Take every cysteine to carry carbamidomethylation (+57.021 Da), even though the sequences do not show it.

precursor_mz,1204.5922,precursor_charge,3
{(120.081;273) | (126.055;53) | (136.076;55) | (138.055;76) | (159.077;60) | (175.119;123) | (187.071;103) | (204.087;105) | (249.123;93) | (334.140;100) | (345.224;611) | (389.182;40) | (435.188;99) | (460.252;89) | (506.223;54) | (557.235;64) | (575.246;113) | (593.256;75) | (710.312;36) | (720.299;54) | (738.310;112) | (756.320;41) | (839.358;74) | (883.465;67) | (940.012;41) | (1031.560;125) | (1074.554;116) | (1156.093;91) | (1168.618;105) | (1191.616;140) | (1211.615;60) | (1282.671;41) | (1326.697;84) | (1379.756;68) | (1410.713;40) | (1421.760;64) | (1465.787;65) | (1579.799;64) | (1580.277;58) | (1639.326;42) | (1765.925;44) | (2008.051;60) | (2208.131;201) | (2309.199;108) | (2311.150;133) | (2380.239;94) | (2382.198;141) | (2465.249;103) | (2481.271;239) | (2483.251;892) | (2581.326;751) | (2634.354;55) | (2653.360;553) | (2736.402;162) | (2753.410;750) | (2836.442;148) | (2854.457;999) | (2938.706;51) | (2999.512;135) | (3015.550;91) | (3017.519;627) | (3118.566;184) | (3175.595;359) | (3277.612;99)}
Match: unknown
Precursor neutral mass: 3610.755 Da

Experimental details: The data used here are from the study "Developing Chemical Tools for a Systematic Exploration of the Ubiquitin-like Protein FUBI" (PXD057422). Organism of origin: Homo sapiens. Sample conditions: strain: HEK293T; material: cell lysate pulldown; extract: neutravidin affinity pulldown. For digestion, trypsin was used. MS used: Orbitrap Exploris 480. Fragment peaks have been charge-reduced to 1+ wherever their charge could be determined.